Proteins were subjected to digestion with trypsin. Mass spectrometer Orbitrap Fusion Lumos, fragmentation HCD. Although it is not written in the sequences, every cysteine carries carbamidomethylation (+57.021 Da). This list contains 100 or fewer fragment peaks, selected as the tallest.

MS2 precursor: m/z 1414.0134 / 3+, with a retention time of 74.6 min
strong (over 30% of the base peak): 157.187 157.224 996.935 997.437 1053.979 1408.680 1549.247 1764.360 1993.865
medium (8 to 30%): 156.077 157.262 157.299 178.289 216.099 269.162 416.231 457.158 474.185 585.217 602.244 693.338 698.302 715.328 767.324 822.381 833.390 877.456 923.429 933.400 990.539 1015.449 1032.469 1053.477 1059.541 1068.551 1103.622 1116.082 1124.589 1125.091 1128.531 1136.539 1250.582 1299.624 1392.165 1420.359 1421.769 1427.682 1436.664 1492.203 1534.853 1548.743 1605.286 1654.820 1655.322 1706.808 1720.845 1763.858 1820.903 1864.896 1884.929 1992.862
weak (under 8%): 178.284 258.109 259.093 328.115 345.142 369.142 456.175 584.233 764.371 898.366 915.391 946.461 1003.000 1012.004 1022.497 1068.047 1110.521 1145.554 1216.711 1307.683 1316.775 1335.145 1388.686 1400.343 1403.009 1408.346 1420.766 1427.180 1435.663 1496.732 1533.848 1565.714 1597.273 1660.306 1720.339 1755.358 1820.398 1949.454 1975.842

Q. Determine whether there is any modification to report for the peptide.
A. None to report.

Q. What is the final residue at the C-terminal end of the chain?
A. The residue is histidine (H).

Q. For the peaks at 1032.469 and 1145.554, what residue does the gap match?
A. The spacing of 113.085 matches leucine or isoleucine (L/I), whose residue mass is 113.084.

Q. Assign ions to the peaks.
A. 156.077 [y1 +H], 269.162 [y2 +L], 416.231 [y3 +F], 693.338 [y5 +NY], 822.381 [y6 +E], 923.429 [y7 +T], 1022.497 [y8 +V], 1136.539 [y9 +N], 1250.582 [y10 +N], 1435.663 [y12 +GQ], 1992.862 [y17], 996.935 [y17(2+)], 1053.477 [y18(2+) +L], 1427.180 [y25(2+)], 216.099 [b2 +QS], 345.142 [b3 +E], 474.185 [b4 +E], 602.244 [b5 +Q], 715.328 [b6 +I], 933.400 [b8 +SM], 1032.469 [b9 +V], 1145.554 [b10 +I], 1068.047 [b19(2+)], 1124.589 [b20(2+) +L], 1975.842 [y17-17], 328.115 [b3-17], 456.175 [b4-18], 457.158 [b4-17], 584.233 [b5-18], 585.217 [b5-17], 698.302 [b6-17], 915.391 [b8-18], 1015.449 [b9-17], 1128.531 [b10-17], 1003.000 [b18-17(2+)], 1059.541 [b19-17(2+)], 1116.082 [b20-17(2+)], 1408.346 [prec-17(3+)], 997.437 [y17(2+) isotope], 1068.551 [b19(2+) isotope], 1427.682 [y25(2+) isotope], 1436.664 [y12 isotope], 1993.865 [y17 isotope]

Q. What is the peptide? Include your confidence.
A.
1. QSEEQISMVILEANAHQLLLPTDDEGQNNVTENYFLH, probability 99%

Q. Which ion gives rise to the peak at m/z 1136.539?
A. m/z 1136.539 is y9: the last 9 residues (NVTENYFLH), charge 1+.

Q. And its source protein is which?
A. Uncharacterized protein YbjN (ybjN, P0AAY8), residues 122 to 158.

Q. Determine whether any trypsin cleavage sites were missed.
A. No site was missed.

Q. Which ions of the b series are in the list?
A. b2, b3, b4, b5, b6, b8, b9, b10, b19 and b20.